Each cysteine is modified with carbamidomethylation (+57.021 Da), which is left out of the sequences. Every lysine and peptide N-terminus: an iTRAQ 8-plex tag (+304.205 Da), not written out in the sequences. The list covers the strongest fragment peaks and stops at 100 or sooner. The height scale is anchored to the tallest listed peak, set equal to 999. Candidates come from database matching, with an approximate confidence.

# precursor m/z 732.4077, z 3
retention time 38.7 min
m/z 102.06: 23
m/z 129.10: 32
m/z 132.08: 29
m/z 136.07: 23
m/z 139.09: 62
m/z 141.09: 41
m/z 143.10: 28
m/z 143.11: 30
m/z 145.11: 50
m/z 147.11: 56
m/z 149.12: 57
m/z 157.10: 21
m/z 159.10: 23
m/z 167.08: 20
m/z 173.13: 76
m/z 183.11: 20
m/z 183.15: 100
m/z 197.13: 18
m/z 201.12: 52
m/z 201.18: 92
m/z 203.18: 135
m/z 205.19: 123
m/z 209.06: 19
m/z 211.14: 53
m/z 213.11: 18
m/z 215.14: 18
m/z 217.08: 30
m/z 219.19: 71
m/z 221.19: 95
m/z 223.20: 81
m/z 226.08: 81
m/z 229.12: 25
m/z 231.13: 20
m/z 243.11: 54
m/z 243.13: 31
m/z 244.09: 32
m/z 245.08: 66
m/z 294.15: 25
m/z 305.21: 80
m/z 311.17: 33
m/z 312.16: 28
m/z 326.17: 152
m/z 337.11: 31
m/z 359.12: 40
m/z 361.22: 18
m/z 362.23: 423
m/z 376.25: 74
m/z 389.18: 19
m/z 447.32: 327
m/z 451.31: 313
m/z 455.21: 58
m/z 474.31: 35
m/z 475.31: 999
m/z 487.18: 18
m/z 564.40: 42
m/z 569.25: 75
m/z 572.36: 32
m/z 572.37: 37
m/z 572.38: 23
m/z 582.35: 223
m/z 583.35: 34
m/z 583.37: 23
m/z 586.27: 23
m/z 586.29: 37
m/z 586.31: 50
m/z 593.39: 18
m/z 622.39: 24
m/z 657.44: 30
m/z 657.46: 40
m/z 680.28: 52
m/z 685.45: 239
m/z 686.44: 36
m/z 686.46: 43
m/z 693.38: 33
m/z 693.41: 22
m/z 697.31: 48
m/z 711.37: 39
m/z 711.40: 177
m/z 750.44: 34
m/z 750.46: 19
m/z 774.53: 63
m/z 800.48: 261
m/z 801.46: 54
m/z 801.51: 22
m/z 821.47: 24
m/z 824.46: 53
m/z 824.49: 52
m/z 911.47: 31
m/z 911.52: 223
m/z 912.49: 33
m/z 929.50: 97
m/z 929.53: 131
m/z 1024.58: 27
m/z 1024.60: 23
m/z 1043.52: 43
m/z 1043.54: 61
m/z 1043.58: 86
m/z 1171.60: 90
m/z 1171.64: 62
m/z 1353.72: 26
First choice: GLPIDENQLSLEMK
ID confidence: 99%
Chemical formula: C82[13C]14H163N23[15N]2O30S | Error: -5.3 ppm | Share of listed intensity explained: 64% | Bonds covered: 13 of 13 | Neutral mass: 2194.201 Da | Residues whose order the peaks leave open: none
Peak identities: 451.31 [y1]; 582.35 [y2]; 711.40 [y3]; 824.49 [y4]; 911.52 [y5]; 1024.60 [y6]; 362.23 [b1]; 475.31 [b2]; 572.37 [b3]; 685.45 [b4]; 800.48 [b5]; 929.53 [b6]; 1043.58 [b7]; 1171.64 [b8]; 693.38 [y3-H2O]; 1353.72 [b10-H2O]; 447.32 [a2]; 657.46 [a4]; 173.13 [LS-CO internal]; 183.11 [LS-H2O internal]; 183.15 [LP-CO internal]; 201.12 [LS internal]; 211.14 [LP internal]; 217.08 [DE-CO internal]; 226.08 [EN-H2O internal]; 229.12 [ID internal]; 243.11 [NQ internal]; 243.13 [LE internal]; 244.09 [EN internal]; 245.08 [DE internal]; 326.17 [PID internal]; 359.12 [DEN internal]; 455.21 [PIDE internal]; 487.18 [DENQ internal]; 569.25 [PIDEN internal]; 697.31 [PIDENQ internal]; 102.06 [immonium E]

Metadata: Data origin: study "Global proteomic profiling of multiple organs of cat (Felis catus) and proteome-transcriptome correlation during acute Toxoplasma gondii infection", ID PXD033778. In terms of species, the sample is from Felis catus. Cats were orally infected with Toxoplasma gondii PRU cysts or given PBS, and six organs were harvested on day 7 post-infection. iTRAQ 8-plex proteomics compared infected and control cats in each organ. Peptides were generated by digestion with trypsin. The mass spectrometer used for acquisition was TripleTOF 5600.